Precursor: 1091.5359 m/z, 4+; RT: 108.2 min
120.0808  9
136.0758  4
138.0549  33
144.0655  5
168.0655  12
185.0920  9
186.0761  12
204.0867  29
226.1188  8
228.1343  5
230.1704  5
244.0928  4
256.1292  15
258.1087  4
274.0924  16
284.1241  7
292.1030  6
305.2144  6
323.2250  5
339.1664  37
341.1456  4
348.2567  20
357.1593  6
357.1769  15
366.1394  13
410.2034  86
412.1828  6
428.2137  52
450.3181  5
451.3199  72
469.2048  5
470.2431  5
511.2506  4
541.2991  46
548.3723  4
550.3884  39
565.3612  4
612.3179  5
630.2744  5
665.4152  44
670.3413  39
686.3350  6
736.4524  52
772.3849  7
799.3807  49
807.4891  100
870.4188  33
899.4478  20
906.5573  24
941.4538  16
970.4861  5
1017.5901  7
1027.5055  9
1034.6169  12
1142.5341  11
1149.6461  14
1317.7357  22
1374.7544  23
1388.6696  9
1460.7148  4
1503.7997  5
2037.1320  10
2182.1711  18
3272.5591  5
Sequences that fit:
  [Acetyl]-AAATALEEAAAPM[Oxidation]GALC[Carbamidomethyl]GLVQDFVMGQQEGPADQVAADVK[TMTpro]: tentative
  [Acetyl]-AAATALEEAAAPMGALC[Carbamidomethyl]GLVQDFVM[Oxidation]GQQEGPADQVAADVK[TMTpro]: tentative
The site of the modification is ambiguous.
Neutral mass: 4362.114 Da
Fragment annotation (best match):
mz,ion
451.3199,y1
550.3884,y2
665.4152,y3
736.4524,y4
807.4891,y5
906.5573,y6
1034.6169,y7
1149.6461,y8
1317.7357,y10
1374.7544,y11
1503.7997,y12
185.0920,b2
256.1292,b3
357.1769,b4
428.2137,b5
541.2991,b6
670.3413,b7
799.3807,b8
870.4188,b9
941.4538,b10
1017.5901,y7-NH3
339.1664,b4-H2O
410.2034,b5-H2O
228.1343,a3
226.1188,int(GPA)
244.0928,int(QD)
258.1087,int(QE)
284.1241,int(EGP)
341.1456,int(GPAD)
412.1828,int(QEGP)
511.2506,int(PADQV)
120.0808,imm F
305.2144,tag ion

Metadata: The sample was obtained from Rattus norvegicus. Sample conditions: material: hippocampus; time: aged (70 weeks old at start); tmt mix: ethanol gavage and water gavage rats; fraction: 22. Protease for the digest: trypsin. The experiment used Q Exactive HF as its mass spectrometer.